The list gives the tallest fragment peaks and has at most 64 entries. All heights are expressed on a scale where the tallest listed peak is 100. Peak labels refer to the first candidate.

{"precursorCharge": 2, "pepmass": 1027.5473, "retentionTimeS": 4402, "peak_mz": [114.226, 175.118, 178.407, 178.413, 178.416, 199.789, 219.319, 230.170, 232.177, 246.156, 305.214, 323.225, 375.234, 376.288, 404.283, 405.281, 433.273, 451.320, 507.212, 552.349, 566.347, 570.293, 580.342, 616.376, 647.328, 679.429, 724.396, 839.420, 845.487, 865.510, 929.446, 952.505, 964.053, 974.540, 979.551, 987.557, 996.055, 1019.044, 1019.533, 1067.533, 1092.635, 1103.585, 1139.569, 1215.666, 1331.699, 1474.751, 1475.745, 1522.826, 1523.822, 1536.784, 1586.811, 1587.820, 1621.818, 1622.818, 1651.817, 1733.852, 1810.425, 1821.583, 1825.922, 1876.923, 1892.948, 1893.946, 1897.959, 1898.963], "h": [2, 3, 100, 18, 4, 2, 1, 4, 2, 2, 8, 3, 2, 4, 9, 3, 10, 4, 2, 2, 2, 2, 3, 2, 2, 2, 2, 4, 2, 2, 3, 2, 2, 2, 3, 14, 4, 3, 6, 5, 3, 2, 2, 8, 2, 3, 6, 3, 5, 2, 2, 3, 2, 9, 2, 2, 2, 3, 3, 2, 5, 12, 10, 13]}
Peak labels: y9 = 987.557, b1 = 433.273, y11 = 1215.666, tag ion = 305.214, b7 = 1067.533, b5 = 839.420, y14 = 1474.751, a1 = 405.281, y1 = 175.118, b2 = 580.342, y15 = 1621.818, y5 = 616.376, a2 = 552.349, y3 = 375.234, y7 = 845.487, b4 = 724.396, b6 = 952.505
Peptide call: (+304.21)-QFGSDLDAATQQLLSR
Assignment confidence: near certain, 99%
Modifications: a TMTpro tag on the N-terminus
Monoisotopic mass: 2053.0765 Da
Intensity explained: 21%
Backbone bonds with an ion: 10 of 15
Neutral mass: 2053.080 Da
Residues whose order the peaks leave open: G3-S4, T10-Q11, Q12-L13, L14-S15

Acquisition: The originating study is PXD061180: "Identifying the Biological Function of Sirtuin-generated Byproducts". The sample comes from Homo sapiens. Sample conditions: strain: HCT116; material: cell lysate; extract: soluble fraction after 48-58 °C heat gradient; multiplexed treatments: water control, O-acetyl-ADP-ribose, ADP-ribose, nicotinamide, NAD, AMP (1 mM each). Digest: trypsin. Instrument: Orbitrap Fusion Lumos; fragmentation: HCD.